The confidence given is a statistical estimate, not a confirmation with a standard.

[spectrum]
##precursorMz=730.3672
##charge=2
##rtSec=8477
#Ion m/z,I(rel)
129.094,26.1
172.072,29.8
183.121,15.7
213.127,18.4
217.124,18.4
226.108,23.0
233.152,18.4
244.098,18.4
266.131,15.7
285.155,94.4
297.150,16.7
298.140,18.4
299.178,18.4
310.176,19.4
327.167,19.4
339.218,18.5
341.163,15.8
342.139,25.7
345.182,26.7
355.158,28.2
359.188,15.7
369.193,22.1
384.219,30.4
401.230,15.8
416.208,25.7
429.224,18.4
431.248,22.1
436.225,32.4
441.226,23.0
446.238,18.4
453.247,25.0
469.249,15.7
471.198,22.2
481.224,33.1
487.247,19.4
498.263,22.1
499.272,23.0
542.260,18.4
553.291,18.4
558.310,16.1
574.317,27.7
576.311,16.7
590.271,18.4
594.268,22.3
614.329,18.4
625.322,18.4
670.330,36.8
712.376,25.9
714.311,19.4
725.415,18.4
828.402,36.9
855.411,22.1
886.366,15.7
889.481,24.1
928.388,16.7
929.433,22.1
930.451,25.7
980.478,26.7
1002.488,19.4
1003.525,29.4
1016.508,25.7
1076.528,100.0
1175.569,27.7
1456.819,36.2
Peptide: GNLVFTGTGDGFFK
Estimated confidence: 99%
Modifications: none
Calculated mass: 1458.7143 Da
Intensity explained: 20%
Backbone bonds with an ion: 7 of 13
Measured neutral mass: 1458.720 Da
Assigned peaks: 285.155 is b3; 828.402 is y8; 670.330 is y6; 384.219 is b4; 172.072 is b2; 1175.569 is y11; 498.263 is y4; 929.433 is y9; 614.329 is b6-H2O

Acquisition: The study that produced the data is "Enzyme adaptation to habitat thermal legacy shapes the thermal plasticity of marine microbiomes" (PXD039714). Experimental condition: organism: marine sediment microbial community; material: marine sediment proteome. Proteins were cut into peptides with trypsin. The instrument in this experiment was TripleTOF 5600.